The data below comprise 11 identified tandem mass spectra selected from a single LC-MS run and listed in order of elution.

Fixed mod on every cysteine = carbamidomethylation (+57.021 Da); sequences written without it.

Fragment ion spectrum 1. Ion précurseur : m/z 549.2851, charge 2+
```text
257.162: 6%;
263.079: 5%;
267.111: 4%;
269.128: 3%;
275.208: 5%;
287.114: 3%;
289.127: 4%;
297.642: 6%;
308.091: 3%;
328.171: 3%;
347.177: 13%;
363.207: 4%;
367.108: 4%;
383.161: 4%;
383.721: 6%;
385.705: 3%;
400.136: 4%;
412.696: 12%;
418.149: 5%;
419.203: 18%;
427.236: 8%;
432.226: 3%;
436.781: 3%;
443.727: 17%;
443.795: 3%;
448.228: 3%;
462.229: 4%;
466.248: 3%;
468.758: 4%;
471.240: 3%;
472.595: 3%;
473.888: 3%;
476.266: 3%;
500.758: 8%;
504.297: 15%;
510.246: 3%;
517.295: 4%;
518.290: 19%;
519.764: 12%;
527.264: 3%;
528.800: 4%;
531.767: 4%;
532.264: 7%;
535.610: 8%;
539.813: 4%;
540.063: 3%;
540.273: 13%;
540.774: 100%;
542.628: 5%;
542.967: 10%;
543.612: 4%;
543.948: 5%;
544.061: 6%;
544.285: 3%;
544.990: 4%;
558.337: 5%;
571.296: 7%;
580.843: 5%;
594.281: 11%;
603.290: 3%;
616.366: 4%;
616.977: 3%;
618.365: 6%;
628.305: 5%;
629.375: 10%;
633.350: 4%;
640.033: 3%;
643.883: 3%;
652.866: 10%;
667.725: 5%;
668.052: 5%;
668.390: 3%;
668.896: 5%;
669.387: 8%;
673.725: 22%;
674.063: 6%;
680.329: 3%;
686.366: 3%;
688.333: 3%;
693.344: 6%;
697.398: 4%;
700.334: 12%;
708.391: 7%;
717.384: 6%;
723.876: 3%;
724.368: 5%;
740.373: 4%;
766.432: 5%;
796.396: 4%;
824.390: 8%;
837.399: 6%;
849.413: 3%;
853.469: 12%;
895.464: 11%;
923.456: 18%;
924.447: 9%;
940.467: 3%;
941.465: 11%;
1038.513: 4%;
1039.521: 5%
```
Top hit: RGNHEVMVR 99%
Modified residues: none
Monoisotopic mass: 1096.5560 Da
Mass error: -0.3 ppm
Matched intensity: 37%
Neutral mass: 1096.556 Da
Marked peaks: 540.774: precursor-NH3++; 923.456: b8; 504.297: y4; 540.273: precursor-H2O++; 347.177: b6++; 412.696: b7++; 594.281: b5; 895.464: a8; 941.465: y8; 924.447: y8-NH3; 824.390: b7; 693.344: b6; 297.642: b5++; 257.162: y2-NH3; 796.396: a7; 633.350: y5; 289.127: b5-NH3++; 462.229: b8++; 328.171: b3; 471.240: y8++; 385.705: y6++

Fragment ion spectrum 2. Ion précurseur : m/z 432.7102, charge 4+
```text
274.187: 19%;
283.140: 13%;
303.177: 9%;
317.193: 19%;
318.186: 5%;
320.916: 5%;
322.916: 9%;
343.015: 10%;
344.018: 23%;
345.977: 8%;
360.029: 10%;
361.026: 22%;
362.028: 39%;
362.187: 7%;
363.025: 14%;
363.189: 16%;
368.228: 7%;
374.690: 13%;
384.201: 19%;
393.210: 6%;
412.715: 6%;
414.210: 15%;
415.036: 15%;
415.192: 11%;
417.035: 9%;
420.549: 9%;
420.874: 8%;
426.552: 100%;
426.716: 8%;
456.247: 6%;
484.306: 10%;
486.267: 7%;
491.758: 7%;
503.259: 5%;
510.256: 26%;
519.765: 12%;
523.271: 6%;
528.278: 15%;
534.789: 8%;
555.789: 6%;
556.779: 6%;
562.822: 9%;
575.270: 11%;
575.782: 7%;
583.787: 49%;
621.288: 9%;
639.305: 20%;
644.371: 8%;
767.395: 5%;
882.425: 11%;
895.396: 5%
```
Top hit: KVADATHEVSEEDAAR 90%
Modified residues: none
Monoisotopic mass: 1726.8122 Da
Mass error: -0.3 ppm
Matched intensity: 11%
Neutral mass: 1726.812 Da
Marked peaks: 317.193: y3; 414.210: y4-H2O; 519.765: b10++; 415.192: y11+++; 426.716: b8++; 575.782: b11-NH3++; 362.187: b7++

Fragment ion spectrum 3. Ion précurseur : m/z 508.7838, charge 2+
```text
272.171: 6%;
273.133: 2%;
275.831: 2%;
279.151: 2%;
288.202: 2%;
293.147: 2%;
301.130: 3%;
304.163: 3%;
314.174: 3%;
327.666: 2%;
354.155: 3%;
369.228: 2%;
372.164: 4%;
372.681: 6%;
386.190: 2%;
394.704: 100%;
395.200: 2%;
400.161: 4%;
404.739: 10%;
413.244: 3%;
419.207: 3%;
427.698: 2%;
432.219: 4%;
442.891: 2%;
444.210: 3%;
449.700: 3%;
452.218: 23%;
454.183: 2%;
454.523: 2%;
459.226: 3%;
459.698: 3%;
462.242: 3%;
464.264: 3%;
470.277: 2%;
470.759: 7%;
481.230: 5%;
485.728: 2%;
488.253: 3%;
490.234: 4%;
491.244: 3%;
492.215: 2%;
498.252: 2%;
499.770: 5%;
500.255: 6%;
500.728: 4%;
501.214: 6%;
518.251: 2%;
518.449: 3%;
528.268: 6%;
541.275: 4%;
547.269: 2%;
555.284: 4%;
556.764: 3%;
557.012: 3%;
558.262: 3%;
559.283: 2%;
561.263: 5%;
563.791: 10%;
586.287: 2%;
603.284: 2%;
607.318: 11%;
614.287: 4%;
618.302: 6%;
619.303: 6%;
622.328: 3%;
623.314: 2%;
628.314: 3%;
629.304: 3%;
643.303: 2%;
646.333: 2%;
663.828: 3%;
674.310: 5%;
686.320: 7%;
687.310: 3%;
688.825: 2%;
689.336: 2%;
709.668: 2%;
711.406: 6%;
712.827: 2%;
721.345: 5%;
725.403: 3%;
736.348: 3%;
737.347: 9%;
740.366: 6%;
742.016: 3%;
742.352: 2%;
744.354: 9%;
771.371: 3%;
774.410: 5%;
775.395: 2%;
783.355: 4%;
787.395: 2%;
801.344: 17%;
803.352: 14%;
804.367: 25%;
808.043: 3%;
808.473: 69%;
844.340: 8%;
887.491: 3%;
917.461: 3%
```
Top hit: AHPGLATPPR 90%
Modified residues: none
Monoisotopic mass: 1015.5563 Da
Mass error: -3.2 ppm
Matched intensity: 17%
Neutral mass: 1015.553 Da
Marked peaks: 808.473: y8; 404.739: y8++; 272.171: y2; 711.406: y7; 464.264: y9-H2O++; 470.277: y4; 369.228: y3
Further peaks fit a co-eluting peptide: DVDGAYM[+15.9949]TK, 2+, precursor 508.22. Ions: 395.200: y3; 558.262: y4; 629.304: y5; 686.320: y6; 801.344: y7

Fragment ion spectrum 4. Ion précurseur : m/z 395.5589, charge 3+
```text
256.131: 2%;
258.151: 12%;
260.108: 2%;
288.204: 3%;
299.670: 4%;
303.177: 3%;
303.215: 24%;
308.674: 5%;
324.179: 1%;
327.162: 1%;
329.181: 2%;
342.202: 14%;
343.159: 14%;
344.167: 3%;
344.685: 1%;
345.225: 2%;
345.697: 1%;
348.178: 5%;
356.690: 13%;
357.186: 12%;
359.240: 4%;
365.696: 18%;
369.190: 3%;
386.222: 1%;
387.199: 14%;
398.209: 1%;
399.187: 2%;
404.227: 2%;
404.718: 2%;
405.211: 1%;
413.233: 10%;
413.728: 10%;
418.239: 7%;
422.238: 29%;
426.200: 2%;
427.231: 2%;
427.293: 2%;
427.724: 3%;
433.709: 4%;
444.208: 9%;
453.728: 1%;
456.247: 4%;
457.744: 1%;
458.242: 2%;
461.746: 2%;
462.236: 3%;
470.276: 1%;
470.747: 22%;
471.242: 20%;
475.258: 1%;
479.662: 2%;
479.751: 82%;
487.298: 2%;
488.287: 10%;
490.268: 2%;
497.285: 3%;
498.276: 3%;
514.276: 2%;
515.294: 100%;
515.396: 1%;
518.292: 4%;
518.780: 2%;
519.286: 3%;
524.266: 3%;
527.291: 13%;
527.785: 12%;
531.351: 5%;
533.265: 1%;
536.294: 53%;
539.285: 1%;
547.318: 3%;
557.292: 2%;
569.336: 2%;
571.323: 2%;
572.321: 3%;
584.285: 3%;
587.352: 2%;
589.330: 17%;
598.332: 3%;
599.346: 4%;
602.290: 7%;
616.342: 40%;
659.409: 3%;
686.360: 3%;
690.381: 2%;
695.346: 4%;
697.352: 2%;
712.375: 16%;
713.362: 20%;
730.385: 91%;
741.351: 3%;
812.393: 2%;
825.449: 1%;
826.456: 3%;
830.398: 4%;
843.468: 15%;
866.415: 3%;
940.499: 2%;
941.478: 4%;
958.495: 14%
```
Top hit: IIDINTPDRK 99%
Modified residues: none
Monoisotopic mass: 1183.6561 Da
Mass error: -1.0 ppm
Matched intensity: 78%
Neutral mass: 1183.655 Da
Marked peaks: 515.294: y4; 730.385: y6; 479.751: y8++; 536.294: y9++; 616.342: y5; 422.238: y7++; 303.215: y2; 470.747: y8-H2O++; 713.362: y6-NH3; 471.242: y8-NH3++; 365.696: y6++; 712.375: y6-H2O; 843.468: y7; 342.202: b3; 343.159: internal-DIN; 958.495: y8; 356.690: y6-H2O++; 527.291: y9-H2O++; 258.151: y4++; 357.186: y6-NH3++; 527.785: y9-NH3++; 413.728: y7-NH3++; 413.233: y7-H2O++; 444.208: internal-DINT; 418.239: y3; 308.674: y5++; 299.670: y5-H2O++; 456.247: internal-IDIN; 941.478: y8-NH3; 598.332: y5-H2O; 497.285: y4-H2O; 369.190: internal-PDR; 329.181: internal-INT

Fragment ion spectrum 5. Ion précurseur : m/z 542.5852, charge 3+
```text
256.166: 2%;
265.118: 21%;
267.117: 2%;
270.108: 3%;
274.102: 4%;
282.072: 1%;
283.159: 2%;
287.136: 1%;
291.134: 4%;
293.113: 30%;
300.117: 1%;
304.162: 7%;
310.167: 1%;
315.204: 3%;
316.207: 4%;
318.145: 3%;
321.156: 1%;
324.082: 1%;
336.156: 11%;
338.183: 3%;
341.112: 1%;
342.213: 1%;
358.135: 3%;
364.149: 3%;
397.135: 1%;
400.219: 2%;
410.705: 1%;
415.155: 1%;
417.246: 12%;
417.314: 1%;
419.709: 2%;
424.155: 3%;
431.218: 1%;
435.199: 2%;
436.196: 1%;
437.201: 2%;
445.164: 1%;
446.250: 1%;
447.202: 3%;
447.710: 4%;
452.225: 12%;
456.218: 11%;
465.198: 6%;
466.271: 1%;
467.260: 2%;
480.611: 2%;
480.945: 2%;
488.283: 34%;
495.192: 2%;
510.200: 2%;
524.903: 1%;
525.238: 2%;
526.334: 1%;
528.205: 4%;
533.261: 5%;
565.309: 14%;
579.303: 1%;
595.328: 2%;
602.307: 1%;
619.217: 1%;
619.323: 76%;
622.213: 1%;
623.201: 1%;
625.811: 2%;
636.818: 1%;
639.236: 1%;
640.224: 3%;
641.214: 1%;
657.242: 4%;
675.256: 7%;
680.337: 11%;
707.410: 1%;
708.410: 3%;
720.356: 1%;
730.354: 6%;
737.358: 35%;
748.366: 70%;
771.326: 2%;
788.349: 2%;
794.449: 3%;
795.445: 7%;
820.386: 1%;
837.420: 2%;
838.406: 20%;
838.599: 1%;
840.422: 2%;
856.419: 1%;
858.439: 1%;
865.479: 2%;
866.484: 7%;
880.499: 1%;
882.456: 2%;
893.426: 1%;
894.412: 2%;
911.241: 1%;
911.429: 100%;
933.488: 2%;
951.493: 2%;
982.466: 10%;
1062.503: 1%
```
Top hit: NQDSTELTGDINYR 99%
Modified residues: none
Monoisotopic mass: 1624.7329 Da
Mass error: +0.5 ppm
Matched intensity: 21%
Neutral mass: 1624.734 Da
Marked peaks: 737.358: y6; 838.406: y7; 565.309: y4; 452.225: y3; 680.337: y5; 675.256: b6; 657.242: b6-H2O; 528.205: b5-H2O; 274.102: internal-TGD; 338.183: y2; 358.135: b3; 788.349: b7; 951.493: y8; 419.709: y7++; 933.488: y8-H2O; 625.811: y11-H2O++; 283.159: y4++; 771.326: b7-NH3; 435.199: y3-NH3; 820.386: y7-H2O; 410.705: y7-H2O++; 321.156: y2-NH3; 445.164: b4; 341.112: b3-NH3
Further peaks fit a co-eluting peptide: TAYEMALER, 2+, precursor 542.26. Ions: 304.162: y2; 336.156: b3; 417.246: y3; 465.198: b4; 488.283: y4; 619.323: y5; 748.366: y6; 911.429: y7; 982.466: y8

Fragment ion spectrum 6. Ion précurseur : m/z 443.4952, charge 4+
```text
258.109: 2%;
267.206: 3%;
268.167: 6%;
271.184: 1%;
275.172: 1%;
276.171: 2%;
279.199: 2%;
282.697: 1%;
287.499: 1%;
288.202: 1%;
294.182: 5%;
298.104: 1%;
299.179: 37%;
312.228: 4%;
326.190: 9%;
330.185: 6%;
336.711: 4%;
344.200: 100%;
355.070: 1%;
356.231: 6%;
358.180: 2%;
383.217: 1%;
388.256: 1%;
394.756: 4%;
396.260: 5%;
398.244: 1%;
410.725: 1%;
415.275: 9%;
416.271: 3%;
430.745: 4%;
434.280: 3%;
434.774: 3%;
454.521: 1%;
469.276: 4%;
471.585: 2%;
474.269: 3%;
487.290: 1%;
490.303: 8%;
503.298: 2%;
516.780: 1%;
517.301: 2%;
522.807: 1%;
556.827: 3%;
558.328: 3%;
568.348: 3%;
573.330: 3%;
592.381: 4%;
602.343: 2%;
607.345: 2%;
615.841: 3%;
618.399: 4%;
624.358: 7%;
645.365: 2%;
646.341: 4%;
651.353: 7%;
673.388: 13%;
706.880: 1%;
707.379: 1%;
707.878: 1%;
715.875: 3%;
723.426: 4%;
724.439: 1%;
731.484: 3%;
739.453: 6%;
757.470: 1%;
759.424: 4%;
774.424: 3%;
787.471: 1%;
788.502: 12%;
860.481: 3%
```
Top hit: LQVEADAALHVGALHAR 90%
Modified residues: none
Monoisotopic mass: 1769.9537 Da
Mass error: -1.1 ppm
Matched intensity: 12%
Neutral mass: 1769.952 Da
Marked peaks: 651.353: y13++; 624.358: y6; 723.426: y7; 430.745: y8++; 615.841: y12++; 715.875: y14++; 558.328: y11++; 860.481: y8; 522.807: y10++; 287.499: y8+++; 383.217: y3; 487.290: y9++; 707.379: y14-NH3++; 707.878: y14-NH3++ isotope; 706.880: y14-H2O++

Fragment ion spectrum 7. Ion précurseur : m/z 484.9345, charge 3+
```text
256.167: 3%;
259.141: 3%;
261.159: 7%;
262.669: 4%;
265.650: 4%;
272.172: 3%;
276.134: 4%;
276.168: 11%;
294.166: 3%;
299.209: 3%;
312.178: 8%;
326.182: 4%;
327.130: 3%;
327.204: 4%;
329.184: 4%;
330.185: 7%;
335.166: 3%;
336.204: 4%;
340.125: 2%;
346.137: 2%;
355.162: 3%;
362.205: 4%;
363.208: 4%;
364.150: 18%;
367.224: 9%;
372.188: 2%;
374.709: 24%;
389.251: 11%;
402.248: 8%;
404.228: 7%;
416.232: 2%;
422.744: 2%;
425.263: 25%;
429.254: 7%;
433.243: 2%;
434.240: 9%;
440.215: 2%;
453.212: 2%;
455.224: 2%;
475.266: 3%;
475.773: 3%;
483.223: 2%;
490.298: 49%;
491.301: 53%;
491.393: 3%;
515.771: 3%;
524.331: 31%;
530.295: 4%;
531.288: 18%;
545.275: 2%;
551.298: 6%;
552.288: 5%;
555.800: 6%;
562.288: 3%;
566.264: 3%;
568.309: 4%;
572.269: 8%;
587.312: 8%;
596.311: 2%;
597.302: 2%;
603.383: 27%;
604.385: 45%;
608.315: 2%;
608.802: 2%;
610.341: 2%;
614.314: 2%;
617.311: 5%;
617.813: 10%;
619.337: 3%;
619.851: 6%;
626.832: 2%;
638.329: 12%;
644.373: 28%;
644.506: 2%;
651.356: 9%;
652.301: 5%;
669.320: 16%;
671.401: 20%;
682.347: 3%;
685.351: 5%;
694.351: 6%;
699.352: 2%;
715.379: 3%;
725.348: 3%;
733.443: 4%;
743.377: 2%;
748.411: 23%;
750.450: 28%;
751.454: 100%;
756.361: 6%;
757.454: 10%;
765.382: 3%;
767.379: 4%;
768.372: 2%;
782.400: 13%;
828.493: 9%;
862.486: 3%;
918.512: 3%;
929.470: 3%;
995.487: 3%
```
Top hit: DVKPDNLFVIHR 99%
Modified residues: none
Monoisotopic mass: 1451.7885 Da
Mass error: -4.7 ppm
Matched intensity: 17%
Neutral mass: 1451.782 Da
Marked peaks: 524.331: y4; 425.263: y3; 671.401: y5; 669.320: b6; 782.400: b7; 312.178: y2; 555.800: y9++; 619.851: y10++; 652.301: b6-NH3; 336.204: y5++; 262.669: y4++; 929.470: b8; 335.166: b6++; 765.382: b7-NH3; 294.166: y2-H2O
Further peaks fit a co-eluting peptide: SHDIVFGIGPAGTGK, 3+, precursor 485.92. Ions: 340.125: b3; 362.205: y4; 433.243: y5; 453.212: b4; 530.295: y6; 587.312: y7; 699.352: b6

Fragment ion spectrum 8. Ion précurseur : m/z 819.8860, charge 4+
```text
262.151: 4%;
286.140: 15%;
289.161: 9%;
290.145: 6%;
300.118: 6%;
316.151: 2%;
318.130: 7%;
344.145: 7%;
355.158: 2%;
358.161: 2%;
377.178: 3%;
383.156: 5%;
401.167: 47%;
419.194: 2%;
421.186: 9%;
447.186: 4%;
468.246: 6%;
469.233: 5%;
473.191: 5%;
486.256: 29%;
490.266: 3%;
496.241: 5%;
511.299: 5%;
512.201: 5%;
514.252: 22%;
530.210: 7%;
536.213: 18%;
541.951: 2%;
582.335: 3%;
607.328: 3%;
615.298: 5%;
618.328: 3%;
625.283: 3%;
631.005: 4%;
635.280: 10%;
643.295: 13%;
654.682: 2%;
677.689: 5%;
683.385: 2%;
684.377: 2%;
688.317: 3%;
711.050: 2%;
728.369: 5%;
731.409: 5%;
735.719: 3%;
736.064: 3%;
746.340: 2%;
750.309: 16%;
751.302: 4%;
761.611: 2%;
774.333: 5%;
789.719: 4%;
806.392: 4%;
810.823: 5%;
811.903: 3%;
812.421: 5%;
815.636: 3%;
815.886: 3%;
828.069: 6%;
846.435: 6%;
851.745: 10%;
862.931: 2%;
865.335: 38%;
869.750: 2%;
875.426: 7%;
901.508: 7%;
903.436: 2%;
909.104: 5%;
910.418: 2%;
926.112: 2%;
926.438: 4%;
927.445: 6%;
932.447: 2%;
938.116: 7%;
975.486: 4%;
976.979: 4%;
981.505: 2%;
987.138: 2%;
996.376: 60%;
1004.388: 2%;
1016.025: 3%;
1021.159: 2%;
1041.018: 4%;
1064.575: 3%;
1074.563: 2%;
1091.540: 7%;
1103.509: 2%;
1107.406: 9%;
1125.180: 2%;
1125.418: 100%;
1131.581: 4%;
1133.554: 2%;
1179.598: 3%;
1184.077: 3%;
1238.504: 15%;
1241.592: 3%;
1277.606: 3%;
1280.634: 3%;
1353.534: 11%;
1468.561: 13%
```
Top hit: SETFSTAADGQTQVEIHVLQGEREMAGDNR 99%
Modified residues: none
Monoisotopic mass: 3275.5113 Da
Mass error: +1.1 ppm
Matched intensity: 15%
Neutral mass: 3275.515 Da
Marked peaks: 851.745: y23+++; 289.161: y2; 1091.540: y19++; 318.130: b3; 875.426: y24+++; 938.116: y26+++; 828.069: y22+++; 927.445: y16++; 300.118: b3-H2O; 909.104: y25+++; 774.333: y7-H2O; 976.979: y17++; 447.186: b4-H2O; 789.719: y21+++; 806.392: y14++; 1041.018: y18++; 1184.077: y21++; 1241.592: y22++; 815.886: precursor-NH3++++ isotope; 688.317: y12++; 815.636: precursor-NH3++++; 987.138: y27+++; 862.931: y15++
Further peaks fit a co-eluting peptide: GLDDIEMDDVDMDR, 2+, precursor 819.84. Ions: 286.140: b3; 290.145: y2; 401.167: b4; 421.186: y3; 514.252: b5; 536.213: y4; 635.280: y5; 643.295: b6; 750.309: y6; 865.335: y7; 996.376: y8; 1004.388: b9; 1125.418: y9; 1238.504: y10; 1353.534: y11; 1468.561: y12

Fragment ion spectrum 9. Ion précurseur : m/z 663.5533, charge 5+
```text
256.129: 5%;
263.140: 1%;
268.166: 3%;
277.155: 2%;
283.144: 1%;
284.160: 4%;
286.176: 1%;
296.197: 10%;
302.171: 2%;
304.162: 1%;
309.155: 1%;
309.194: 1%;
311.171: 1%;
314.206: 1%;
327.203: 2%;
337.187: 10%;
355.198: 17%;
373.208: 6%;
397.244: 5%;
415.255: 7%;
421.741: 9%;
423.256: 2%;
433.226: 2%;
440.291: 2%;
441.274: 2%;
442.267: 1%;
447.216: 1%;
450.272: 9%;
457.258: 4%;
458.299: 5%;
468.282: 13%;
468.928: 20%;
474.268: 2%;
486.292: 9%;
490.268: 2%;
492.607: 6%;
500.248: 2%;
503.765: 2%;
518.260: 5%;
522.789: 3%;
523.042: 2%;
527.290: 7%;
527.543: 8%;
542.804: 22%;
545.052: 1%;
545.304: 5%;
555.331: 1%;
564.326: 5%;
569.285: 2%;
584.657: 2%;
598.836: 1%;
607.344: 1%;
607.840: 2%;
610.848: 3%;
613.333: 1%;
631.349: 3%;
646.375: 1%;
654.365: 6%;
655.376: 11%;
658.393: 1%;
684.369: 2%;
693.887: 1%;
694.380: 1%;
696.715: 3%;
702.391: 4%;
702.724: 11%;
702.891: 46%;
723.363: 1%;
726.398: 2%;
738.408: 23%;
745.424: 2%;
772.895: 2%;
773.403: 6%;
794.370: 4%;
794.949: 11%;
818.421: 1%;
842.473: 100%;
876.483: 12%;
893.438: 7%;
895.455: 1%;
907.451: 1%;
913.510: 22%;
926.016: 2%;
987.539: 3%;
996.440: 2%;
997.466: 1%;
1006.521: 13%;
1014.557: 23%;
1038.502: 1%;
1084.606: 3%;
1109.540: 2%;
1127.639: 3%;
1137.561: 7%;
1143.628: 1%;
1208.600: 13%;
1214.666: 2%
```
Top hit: VLEAEHDVLMAPGTVYIAPSGSHLLVRPEGR 90%
Modified residues: none
Monoisotopic mass: 3312.7289 Da
Mass error: +0.4 ppm
Matched intensity: 37%
Neutral mass: 3312.730 Da
Marked peaks: 702.891: y13++; 738.408: y14++; 468.928: y13+++; 355.198: internal-PGTV; 1006.521: b9; 1208.600: b11; 876.483: y16++; 794.949: y15++; 702.724: y20+++; 1137.561: b10; 893.438: b8; 654.365: y12++; 492.607: y14+++; 518.260: internal-PGTVY; 256.129: internal-PGT; 794.370: b7; 631.349: internal-PGTVYI; 610.848: y11++; 726.398: y21+++; 926.016: y17++; 569.285: b10++; 772.895: b15-H2O++; 503.765: b9++; 584.657: y16+++; 694.380: y13-NH3++; 314.206: a3; 723.363: b14-H2O++; 693.887: y13-H2O++
Further peaks fit a co-eluting peptide: LSLTAPSLAAVER, 2+, precursor 664.38. Ions: 304.162: y2; 415.255: b4; 474.268: y4; 486.292: b5; 545.304: y5; 658.393: y6; 745.424: y7; 842.473: y8; 913.510: y9; 1014.557: y10; 1127.639: y11

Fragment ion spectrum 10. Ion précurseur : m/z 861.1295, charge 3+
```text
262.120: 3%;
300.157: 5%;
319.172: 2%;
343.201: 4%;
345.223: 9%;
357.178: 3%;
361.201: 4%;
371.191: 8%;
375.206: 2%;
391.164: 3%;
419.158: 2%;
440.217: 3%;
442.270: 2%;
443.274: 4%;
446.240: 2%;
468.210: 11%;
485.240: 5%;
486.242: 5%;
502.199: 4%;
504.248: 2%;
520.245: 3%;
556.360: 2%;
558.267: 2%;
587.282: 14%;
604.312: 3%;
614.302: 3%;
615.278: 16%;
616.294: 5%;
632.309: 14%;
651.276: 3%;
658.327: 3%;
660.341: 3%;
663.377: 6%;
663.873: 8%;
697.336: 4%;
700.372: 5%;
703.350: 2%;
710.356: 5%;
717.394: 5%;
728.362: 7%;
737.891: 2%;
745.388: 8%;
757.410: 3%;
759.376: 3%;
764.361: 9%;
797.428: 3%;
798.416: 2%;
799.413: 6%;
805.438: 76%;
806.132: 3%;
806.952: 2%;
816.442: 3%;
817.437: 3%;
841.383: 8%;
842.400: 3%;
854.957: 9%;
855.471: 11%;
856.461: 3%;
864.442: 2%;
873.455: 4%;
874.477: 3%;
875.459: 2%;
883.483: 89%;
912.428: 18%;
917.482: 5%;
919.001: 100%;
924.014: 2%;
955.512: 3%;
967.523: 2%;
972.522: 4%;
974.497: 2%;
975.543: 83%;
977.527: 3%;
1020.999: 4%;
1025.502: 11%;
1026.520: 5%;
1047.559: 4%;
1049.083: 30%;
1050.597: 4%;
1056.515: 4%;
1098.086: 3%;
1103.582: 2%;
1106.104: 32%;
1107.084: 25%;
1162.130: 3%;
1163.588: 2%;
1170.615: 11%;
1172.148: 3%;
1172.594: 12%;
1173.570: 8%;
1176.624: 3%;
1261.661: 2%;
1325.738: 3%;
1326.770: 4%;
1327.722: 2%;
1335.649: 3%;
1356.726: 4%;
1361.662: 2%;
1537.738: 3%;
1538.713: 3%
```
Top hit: AGLENFLAGVPRPGVSVGTVAEDAVR 99%
Modified residues: none
Monoisotopic mass: 2580.3660 Da
Mass error: +0.3 ppm
Matched intensity: 69%
Neutral mass: 2580.367 Da
Marked peaks: 919.001: y19++; 883.483: y18++; 975.543: y20++; 805.438: y16++; 1106.104: y22++; 1049.083: y21++; 615.278: b6-NH3; 632.309: b6; 855.471: precursor-NH3+++; 468.210: b5-NH3; 1170.615: y23++; 345.223: y3; 854.957: y17++; 371.191: b4; 745.388: b7; 728.362: b7-NH3; 799.413: b8-NH3; 917.482: y9; 300.157: internal-GLE; 485.240: b5; 717.394: a7; 972.522: b10; 1356.726: y14; 343.201: a4; 873.455: b9; 614.302: b6-H2O; 816.442: b8; 660.341: y6; 604.312: a6; 391.164: internal-ENF; 955.512: b10-NH3; 357.178: internal-LEN; 1162.130: y23-NH3++; 262.120: internal-NF; 874.477: y18-H2O++; 798.416: b8-H2O; 446.240: internal-NFLA; 1103.582: y11; 504.248: internal-LENF; 375.206: internal-NFL

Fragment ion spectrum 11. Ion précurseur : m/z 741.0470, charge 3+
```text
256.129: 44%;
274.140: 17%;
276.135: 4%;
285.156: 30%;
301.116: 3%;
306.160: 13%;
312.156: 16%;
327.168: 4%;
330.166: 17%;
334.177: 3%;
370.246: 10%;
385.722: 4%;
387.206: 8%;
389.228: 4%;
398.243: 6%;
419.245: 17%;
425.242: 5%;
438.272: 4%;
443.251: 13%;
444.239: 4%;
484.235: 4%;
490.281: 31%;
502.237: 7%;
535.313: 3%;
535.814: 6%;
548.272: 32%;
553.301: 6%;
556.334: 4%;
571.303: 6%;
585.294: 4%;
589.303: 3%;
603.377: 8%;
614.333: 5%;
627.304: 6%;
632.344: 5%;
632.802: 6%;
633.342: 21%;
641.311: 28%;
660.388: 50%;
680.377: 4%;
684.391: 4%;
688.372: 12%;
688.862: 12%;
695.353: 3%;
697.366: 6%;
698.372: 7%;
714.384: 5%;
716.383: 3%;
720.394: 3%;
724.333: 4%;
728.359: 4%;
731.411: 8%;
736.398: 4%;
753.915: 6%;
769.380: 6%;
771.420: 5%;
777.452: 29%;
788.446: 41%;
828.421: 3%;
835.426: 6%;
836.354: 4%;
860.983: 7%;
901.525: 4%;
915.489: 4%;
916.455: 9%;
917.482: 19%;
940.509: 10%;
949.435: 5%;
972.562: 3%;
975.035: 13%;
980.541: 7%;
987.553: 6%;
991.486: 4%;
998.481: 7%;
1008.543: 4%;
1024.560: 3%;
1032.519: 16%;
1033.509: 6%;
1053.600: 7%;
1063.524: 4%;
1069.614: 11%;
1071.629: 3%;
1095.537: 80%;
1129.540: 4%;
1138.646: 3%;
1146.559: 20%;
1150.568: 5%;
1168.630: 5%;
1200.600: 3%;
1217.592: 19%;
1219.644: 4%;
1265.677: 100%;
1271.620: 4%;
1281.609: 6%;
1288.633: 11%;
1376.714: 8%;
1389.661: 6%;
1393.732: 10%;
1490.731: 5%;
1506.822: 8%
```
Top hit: GLNISFVTTAANDEQGLALMR 99%
Modified residues: none
Monoisotopic mass: 2220.1209 Da
Mass error: -0.8 ppm
Matched intensity: 31%
Neutral mass: 2220.119 Da
Marked peaks: 660.388: y6; 788.446: y7; 490.281: y4; 285.156: b3; 1146.559: y10; 917.482: y8; 1217.592: y11; 419.245: y3; 1032.519: y9; 306.160: y2; 1288.633: y12; 370.246: a4; 731.411: b7; 398.243: b4; 714.384: b7-NH3; 632.344: b6; 771.420: y7-NH3; 614.333: b6-H2O; 1490.731: y14; 1129.540: y10-NH3; 1271.620: y12-NH3; 915.489: b9-H2O; 301.116: internal-AND; 334.177: internal-SFV
Further peaks fit a co-eluting peptide: SSVLDTILQPDLYPELYKK, 3+, precursor 741.40. Ions: 274.140: b3; 438.272: y3; 716.383: b7; 777.452: y6; 1053.600: y8; 1168.630: y9; 1265.677: y10; 1393.732: y11; 1506.822: y12

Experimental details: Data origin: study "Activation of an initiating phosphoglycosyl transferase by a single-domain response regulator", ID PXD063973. Sample from Myxococcus xanthus DK 1622. Conditions of this sample: strain: DK1622 background; material: cells. Cleaved with trypsin. Spectra were recorded on Orbitrap Exploris 480 using HCD fragmentation.